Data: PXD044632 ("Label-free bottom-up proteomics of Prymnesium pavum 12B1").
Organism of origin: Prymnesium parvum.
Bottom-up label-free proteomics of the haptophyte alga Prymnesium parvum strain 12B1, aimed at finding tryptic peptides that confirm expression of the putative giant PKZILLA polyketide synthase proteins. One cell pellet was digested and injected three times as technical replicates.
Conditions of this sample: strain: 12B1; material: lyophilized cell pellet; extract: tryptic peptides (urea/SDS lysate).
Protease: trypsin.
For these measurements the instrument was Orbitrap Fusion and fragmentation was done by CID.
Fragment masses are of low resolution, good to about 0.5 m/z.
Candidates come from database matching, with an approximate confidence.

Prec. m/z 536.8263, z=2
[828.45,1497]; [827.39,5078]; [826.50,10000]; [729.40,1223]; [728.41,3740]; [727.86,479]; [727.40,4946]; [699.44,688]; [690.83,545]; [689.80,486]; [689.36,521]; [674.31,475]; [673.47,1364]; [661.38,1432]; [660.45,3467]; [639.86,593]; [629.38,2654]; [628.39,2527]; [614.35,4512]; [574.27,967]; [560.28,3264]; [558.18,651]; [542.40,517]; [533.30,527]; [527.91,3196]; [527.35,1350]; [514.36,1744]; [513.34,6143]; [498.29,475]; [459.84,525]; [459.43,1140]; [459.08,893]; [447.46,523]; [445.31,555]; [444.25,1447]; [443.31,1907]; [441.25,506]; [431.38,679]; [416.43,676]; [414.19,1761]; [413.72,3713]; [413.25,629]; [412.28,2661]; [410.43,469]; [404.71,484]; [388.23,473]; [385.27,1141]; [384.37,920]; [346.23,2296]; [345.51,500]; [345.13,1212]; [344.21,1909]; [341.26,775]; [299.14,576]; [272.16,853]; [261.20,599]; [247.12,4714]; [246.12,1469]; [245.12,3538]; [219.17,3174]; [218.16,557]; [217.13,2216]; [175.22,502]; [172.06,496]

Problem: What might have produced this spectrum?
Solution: FVVLTPGAIR
Posterior probability: 98%
Lower-ranked matches: none in contention

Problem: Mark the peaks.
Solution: 826.50 y8, 513.34 y5, 827.39 y8 isotope, 727.40 y7, 247.12 b2, 614.35 y6, 413.72 y8^2, 560.28 b5, 527.91 precursor-18^2, 219.17 a2, 629.38 a6, 346.23 b3, 514.36 y5 isotope, 459.43 b4, 341.26 y3-18, 431.38 a4, 542.40 b5-18, 441.25 b4-18, 175.22 y1

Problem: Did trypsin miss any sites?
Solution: There are none.

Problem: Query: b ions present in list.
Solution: b2, b3, b4 and b5.

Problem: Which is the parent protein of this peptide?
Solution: Uncharacterized protein (AB1Y20_021641, A0AB34JKR6), residues 25 to 34.

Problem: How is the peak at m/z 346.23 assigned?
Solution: The signal at m/z 346.23 is annotated b3: the first 3 residues (FVV), charge 1+.